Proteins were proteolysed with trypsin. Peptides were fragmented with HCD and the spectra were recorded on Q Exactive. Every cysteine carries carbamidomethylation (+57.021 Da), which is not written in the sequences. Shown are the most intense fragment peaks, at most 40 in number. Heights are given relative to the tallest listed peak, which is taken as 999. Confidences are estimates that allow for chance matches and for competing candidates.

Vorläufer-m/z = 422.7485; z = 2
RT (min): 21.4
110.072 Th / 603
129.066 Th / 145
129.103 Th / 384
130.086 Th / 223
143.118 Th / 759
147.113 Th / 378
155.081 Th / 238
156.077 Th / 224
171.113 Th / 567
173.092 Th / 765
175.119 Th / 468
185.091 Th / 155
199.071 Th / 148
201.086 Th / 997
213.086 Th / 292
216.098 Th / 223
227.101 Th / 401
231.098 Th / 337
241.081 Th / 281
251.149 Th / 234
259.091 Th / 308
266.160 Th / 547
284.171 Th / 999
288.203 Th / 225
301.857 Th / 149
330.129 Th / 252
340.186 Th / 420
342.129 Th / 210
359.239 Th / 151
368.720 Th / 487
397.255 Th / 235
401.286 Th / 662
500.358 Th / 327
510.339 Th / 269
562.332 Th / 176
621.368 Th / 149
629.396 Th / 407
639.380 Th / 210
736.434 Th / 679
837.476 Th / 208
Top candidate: TNEVLLR
ID confidence: 99%
PTMs: none | Matched intensity: 17% | Backbone bonds with an ion: 5 of 6 | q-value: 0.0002 | Precursor neutral mass: 843.482 Da | Residues the ladder does not order: T1-N2
Peak identities: 175.12 is y1, 199.07 is b2-NH3, 216.10 is b2, 288.20 is y2, 401.29 is y3, 500.36 is y4, 629.40 is y5